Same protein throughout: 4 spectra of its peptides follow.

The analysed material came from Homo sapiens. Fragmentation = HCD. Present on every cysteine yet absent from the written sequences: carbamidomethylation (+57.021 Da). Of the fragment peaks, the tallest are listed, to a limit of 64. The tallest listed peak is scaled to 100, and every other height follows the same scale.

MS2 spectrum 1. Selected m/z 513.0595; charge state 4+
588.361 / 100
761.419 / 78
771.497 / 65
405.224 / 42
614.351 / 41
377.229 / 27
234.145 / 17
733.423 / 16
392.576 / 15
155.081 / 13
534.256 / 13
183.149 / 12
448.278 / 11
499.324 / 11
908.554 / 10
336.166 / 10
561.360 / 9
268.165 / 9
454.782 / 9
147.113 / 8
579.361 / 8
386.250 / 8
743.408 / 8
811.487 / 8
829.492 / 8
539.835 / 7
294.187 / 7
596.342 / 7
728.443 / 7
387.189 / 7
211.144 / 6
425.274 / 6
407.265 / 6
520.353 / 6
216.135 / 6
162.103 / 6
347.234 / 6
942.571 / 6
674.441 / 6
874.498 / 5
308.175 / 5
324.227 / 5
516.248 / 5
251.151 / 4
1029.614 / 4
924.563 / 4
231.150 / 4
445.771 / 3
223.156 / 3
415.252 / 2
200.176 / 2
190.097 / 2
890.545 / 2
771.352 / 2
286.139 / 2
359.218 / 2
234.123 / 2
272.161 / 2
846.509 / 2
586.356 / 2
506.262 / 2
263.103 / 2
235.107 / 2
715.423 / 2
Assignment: KVTGLDFIPGLHPILTLSK
P(correct): 99%
Fragment assignments: {"147.113": "y1", "234.145": "y2", "448.278": "y4", "561.360": "y5", "674.441": "y6", "771.497": "y7", "386.250": "y7^2", "908.554": "y8", "454.782": "y8^2", "539.835": "y10^2", "588.361": "y11^2", "392.576": "y11^3", "499.324": "b5", "614.351": "b6", "761.419": "b7", "874.498": "b8", "216.135": "y2-H2O", "890.545": "y8-H2O", "579.361": "y11-H2O^2", "211.144": "b2-NH3", "596.342": "b6-H2O", "743.408": "b7-H2O", "200.176": "a2", "586.356": "a6", "733.423": "a7", "846.509": "a8", "155.081": "int(PG)", "223.156": "int(LH-CO)", "235.107": "int(DF-CO)", "251.151": "int(LH)", "263.103": "int(DF)", "268.165": "int(IPG)", "272.161": "int(TGL)", "286.139": "int(GLD)", "324.227": "int(PIL)", "387.189": "int(TGLD)", "405.224": "int(PGLH)", "415.252": "int(LTLS)", "425.274": "int(PILT)"}

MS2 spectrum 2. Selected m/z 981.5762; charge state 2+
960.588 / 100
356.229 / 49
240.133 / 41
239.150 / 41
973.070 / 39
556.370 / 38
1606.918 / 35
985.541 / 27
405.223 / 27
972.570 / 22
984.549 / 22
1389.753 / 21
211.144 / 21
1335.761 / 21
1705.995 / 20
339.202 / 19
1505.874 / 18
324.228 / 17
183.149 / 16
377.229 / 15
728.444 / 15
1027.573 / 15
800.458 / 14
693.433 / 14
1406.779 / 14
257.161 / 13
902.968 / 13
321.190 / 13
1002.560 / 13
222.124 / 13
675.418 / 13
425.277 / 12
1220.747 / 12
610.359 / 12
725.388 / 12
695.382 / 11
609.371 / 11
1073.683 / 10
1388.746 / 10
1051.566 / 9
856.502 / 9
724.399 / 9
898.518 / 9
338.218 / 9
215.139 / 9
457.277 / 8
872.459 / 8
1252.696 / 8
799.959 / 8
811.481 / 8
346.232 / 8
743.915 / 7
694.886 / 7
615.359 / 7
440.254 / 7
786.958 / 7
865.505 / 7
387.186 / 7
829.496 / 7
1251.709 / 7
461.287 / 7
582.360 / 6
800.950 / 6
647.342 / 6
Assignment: QKVTGLDFIPGLHPILTL
P(correct): 99%
Fragment assignments: {"346.232": "y3", "556.370": "y5", "693.433": "y6", "960.588": "y9", "1073.683": "y10", "1220.747": "y11", "1335.761": "y12", "1505.874": "y14", "1606.918": "y15", "1705.995": "y16", "257.161": "b2", "356.229": "b3", "457.277": "b4", "1002.560": "b9", "1406.779": "b13", "865.505": "b16^2", "215.139": "y2-H2O", "675.418": "y6-H2O", "239.150": "b2-H2O", "240.133": "b2-NH3", "338.218": "b3-H2O", "339.202": "b3-NH3", "440.254": "b4-NH3", "609.371": "b6-H2O", "610.359": "b6-NH3", "724.399": "b7-H2O", "725.388": "b7-NH3", "872.459": "b8-NH3", "984.549": "b9-H2O", "985.541": "b9-NH3", "1251.709": "b12-H2O", "1252.696": "b12-NH3", "1389.753": "b13-NH3", "694.886": "b13-H2O^2", "695.382": "b13-NH3^2", "799.959": "b15-H2O^2", "856.502": "b16-H2O^2", "972.570": "prec-H2O^2", "973.070": "prec-NH3^2", "183.149": "int(IP-CO)", "211.144": "int(IP)", "324.228": "int(PIL)", "387.186": "int(TGLD)", "405.223": "int(PGLH)", "425.277": "int(PILT)", "461.287": "int(LHPI)", "615.359": "int(PGLHPI)", "800.458": "b15-H2O^2 iso1"}

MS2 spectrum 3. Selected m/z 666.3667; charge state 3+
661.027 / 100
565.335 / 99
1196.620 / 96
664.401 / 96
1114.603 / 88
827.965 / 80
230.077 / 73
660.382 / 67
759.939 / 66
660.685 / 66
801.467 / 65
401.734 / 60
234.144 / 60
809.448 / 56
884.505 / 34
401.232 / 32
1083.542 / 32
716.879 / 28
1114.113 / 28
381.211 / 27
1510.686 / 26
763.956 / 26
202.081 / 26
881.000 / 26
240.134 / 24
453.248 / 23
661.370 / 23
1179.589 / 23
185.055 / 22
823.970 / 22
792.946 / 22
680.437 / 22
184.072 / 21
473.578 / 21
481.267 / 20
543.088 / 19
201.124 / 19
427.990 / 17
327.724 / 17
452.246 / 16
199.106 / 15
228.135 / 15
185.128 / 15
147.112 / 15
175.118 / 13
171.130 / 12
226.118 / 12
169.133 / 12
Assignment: NDLENLRDLLHVLAFSK
P(correct): 99%
Fragment assignments: {"147.112": "y1", "234.144": "y2", "381.211": "y3", "452.246": "y4", "565.335": "y5", "664.401": "y6", "801.467": "y7", "401.232": "y7^2", "827.965": "y14^2", "884.505": "y15^2", "230.077": "b2", "1083.542": "b9", "1196.620": "b10", "716.879": "b12^2", "1179.589": "b10-NH3", "202.081": "a2", "660.685": "prec-NH3^3", "185.128": "int(LA)", "228.135": "int(NL)"}

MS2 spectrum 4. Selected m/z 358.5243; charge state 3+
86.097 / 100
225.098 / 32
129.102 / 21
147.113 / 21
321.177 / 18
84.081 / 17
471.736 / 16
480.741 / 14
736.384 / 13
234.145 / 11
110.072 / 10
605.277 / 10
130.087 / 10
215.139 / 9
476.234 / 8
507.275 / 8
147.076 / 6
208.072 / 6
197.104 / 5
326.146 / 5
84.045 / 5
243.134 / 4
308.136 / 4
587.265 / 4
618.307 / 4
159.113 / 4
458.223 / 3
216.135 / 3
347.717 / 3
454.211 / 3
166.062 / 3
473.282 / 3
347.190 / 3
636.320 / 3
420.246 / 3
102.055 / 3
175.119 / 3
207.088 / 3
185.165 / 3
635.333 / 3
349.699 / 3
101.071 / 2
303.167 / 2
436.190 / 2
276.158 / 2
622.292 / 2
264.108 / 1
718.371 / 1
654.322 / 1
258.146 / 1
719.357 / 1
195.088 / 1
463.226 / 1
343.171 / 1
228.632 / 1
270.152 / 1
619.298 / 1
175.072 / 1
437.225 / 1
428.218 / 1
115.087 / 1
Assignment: ISHTQSVSSK
P(correct): 99%
Fragment assignments: {"147.113": "y1", "234.145": "y2", "321.177": "y3", "420.246": "y4", "507.275": "y5", "635.333": "y6", "736.384": "y7", "437.225": "y8^2", "480.741": "y9^2", "654.322": "b6", "129.102": "y1-H2O", "130.087": "y1-NH3", "216.135": "y2-H2O", "303.167": "y3-H2O", "618.307": "y6-NH3", "718.371": "y7-H2O", "719.357": "y7-NH3", "428.218": "y8-H2O^2", "471.736": "y9-H2O^2", "147.076": "int(SS-CO)", "175.072": "int(SS)", "197.104": "int(SH-CO)", "207.088": "int(SH-H2O)", "225.098": "int(SH)", "308.136": "int(SHT-H2O)", "326.146": "int(SHT)", "84.045": "imm Q-NH3", "84.081": "imm K-NH3", "86.097": "imm L/I", "101.071": "imm Q", "110.072": "imm H"}

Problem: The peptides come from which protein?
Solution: Leptin (LEP, P41159).

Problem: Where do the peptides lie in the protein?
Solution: ISHTQSVSSK (45-54), QKVTGLDFIPGLHPILTL (55-72), KVTGLDFIPGLHPILTLSK (56-74), NDLENLRDLLHVLAFSK (99-115).

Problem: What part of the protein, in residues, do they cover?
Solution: Sequence coverage is 28% (47 of 167 residues).